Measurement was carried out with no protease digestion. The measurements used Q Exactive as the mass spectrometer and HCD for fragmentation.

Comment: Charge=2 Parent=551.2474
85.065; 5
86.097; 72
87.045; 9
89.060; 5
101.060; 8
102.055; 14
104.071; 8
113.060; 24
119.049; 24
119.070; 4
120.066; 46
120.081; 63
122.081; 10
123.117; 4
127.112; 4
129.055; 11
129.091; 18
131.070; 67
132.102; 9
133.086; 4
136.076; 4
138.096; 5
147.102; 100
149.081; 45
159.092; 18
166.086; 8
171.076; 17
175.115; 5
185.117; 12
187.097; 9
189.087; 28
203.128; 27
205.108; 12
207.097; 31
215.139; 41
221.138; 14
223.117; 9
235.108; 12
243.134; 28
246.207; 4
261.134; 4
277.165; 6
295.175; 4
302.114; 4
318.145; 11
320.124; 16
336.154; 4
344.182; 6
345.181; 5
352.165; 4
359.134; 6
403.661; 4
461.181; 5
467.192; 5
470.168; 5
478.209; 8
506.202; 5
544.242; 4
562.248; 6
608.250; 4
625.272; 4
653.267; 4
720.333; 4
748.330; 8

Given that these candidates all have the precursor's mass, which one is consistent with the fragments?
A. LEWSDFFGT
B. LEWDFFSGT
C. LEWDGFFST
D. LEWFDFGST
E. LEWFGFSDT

Answer: C

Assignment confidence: 99%
Fragment annotation: 120.066 y1, 207.097 y2, 243.134 b2, 544.242 b4, 748.330 b6, 102.055 y1-H2O, 189.087 y2-H2O, 336.154 y3-H2O, 215.139 a2, 720.333 a6, 320.124 int. DGF, 352.165 int. GFF, 359.134 int. WDG, 467.192 int. DGFF, 506.202 int. WDGF, 86.097 immonium L/I, 120.081 immonium F, 159.092 immonium W